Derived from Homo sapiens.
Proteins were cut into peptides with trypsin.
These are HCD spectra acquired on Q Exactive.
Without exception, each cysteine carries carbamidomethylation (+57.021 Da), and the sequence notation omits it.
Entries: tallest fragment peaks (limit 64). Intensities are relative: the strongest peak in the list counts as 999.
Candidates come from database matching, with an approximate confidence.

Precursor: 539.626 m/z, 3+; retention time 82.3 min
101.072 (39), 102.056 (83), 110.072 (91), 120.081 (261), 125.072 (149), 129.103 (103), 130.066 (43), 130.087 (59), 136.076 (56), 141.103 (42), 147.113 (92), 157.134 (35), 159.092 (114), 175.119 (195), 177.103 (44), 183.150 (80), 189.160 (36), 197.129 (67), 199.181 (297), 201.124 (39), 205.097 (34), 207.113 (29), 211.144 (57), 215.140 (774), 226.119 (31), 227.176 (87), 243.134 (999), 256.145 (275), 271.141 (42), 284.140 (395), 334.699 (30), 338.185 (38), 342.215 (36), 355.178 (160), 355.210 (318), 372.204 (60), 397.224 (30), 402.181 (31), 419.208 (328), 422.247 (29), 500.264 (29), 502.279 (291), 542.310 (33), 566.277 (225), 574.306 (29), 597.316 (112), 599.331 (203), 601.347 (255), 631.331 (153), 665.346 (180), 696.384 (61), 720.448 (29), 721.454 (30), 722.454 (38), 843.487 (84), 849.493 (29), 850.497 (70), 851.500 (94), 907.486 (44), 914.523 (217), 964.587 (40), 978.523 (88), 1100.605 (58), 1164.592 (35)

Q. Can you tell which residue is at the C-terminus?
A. Arginine, i.e. R.

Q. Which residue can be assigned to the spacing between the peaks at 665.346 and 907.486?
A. The gap is 242.140, which matches lysine (K) with a diglycine remnant of ubiquitin, residue mass 242.138.

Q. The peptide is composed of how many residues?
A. The peptide is 12 residues long.

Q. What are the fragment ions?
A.
175.119: y1 +R
419.208: y3 +PM(ox)
566.277: y4 +F
665.346: y5 +V
907.486: y6 +K(gg)
978.523: y7 +A
1164.592: y8 +W
631.331: y9²⁺ +P
243.134: b2 +LE
355.210: y3-CH4SO
402.181: y3-NH3
502.279: y4-CH4SO
601.347: y5-CH4SO
843.487: y6-CH4SO
914.523: y7-CH4SO
1100.605: y8-CH4SO
599.331: y9-CH4SO²⁺
215.140: a2
183.150: int. IP-CO
211.144: int. IP
256.145: int. PW-CO
284.140: int. PW
342.215: int. K(gg)V
355.178: int. PWA
397.224: int. IPW
500.264: int. WAK(gg)
597.316: int. PWAK(gg)
696.384: int. PWAK(gg)V
102.056: imm E
120.081: imm F
159.092: imm W

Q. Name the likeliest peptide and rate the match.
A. {"LEIPWAK(gg)VFPM(ox)R": "99%"}